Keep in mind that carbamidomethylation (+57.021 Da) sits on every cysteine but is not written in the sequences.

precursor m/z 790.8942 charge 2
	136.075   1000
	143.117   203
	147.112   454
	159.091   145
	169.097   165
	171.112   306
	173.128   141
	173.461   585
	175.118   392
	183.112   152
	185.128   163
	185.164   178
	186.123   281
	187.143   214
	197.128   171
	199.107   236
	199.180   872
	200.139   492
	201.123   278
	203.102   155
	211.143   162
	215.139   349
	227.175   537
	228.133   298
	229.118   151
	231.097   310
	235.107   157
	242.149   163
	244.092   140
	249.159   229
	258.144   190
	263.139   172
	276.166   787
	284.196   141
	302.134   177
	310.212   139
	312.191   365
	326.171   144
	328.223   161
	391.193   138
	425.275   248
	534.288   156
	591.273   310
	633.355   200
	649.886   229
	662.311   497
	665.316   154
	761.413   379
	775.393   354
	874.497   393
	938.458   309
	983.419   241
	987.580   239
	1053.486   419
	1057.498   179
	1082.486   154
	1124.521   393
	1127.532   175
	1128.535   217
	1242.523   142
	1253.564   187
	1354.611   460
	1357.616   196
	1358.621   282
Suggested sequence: ILTEADYIAAEDTR (99%)
Modified residues: none; Formula: C68H109N17O26; Precursor mass error: +0.6 ppm; Matched intensity: 40%; Bonds covered: 11 of 13; Measured neutral mass: 1579.774 Da; Stretches of unproven order: A10-E11
Fragment annotation:
	136.075   1000 "immonium Y"
	143.117   203 "n/a"
	147.112   454 "n/a"
	159.091   145 "n/a"
	169.097   165 "n/a"
	171.112   306 "n/a"
	173.128   141 "n/a"
	173.461   585 "n/a"
	175.118   392 "y1"
	183.112   152 "n/a"
	185.128   163 "n/a"
	185.164   178 "n/a"
	186.123   281 "n/a"
	187.143   214 "n/a"
	197.128   171 "n/a"
	199.107   236 "n/a"
	199.180   872 "a2"
	200.139   492 "n/a"
	201.123   278 "n/a"
	203.102   155 "n/a"
	211.143   162 "n/a"
	215.139   349 "n/a"
	227.175   537 "b2"
	228.133   298 "n/a"
	229.118   151 "n/a"
	231.097   310 "n/a"
	235.107   157 "n/a"
	242.149   163 "n/a"
	244.092   140 "n/a"
	249.159   229 "n/a"
	258.144   190 "n/a"
	263.139   172 "n/a"
	276.166   787 "y2"
	284.196   141 "n/a"
	302.134   177 "internal TEA"
	310.212   139 "b3-H2O"
	312.191   365 "n/a"
	326.171   144 "n/a"
	328.223   161 "b3"
	391.193   138 "y3"
	425.275   248 "n/a"
	534.288   156 "n/a"
	591.273   310 "y5"
	633.355   200 "n/a"
	649.886   229 "n/a"
	662.311   497 "y6"
	665.316   154 "n/a"
	761.413   379 "n/a"
	775.393   354 "y7"
	874.497   393 "n/a"
	938.458   309 "y8"
	983.419   241 "n/a"
	987.580   239 "n/a"
	1053.486   419 "y9"
	1057.498   179 "n/a"
	1082.486   154 "n/a"
	1124.521   393 "y10"
	1127.532   175 "n/a"
	1128.535   217 "n/a"
	1242.523   142 "n/a"
	1253.564   187 "y11"
	1354.611   460 "y12"
	1357.616   196 "n/a"
	1358.621   282 "n/a"

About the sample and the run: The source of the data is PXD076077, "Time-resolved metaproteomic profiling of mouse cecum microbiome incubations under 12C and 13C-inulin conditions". The digesting enzyme was trypsin. How were the spectra acquired? On Orbitrap Fusion, using HCD.